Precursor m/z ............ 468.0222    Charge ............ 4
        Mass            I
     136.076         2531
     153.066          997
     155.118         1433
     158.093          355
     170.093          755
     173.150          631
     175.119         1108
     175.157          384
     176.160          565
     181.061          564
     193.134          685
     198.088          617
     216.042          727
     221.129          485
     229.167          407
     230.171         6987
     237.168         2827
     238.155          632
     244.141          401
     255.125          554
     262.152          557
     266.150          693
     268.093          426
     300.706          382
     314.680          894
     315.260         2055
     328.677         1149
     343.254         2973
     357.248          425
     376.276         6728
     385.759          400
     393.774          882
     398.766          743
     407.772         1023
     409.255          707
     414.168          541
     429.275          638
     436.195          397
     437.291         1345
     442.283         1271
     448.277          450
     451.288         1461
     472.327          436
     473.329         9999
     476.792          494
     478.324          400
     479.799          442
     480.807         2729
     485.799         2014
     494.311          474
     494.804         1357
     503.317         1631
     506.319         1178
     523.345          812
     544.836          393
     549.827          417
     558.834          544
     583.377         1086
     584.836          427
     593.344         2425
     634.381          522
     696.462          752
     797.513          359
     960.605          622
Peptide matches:
1. [+229.1629]-RLTLTS[+79.9663]SQSLPK[+229.1629] (unlikely)
2. [+229.1629]-RLTLTSS[+79.9663]QSLPK[+229.1629] (unlikely)
3. [+229.1629]-RLTLTSSQS[+79.9663]LPK[+229.1629] (unlikely)
4. [+229.1629]-RLTLT[+79.9663]SSQSLPK[+229.1629] (unlikely)
Ions assigned under the best match: 230.171 whole tag, 237.168 y2++, 300.706 b3++, 357.248 b4++, 376.276 y1, 398.766 b5-H2O++, 407.772 b5++, 429.275 internal LTLT, 442.283 b6-H3PO4++, 473.329 y2, 485.799 b7-H3PO4++, 549.827 b8-H3PO4++, 583.377 b3-NH3, 593.344 b9-H3PO4++, 696.462 b4-NH3, 797.513 b5-NH3

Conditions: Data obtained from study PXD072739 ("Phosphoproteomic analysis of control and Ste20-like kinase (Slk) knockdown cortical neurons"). Species sampled: Mus musculus. Digestion of the proteins employed trypsin. Mass spectrometer Q Exactive, fragmentation HCD.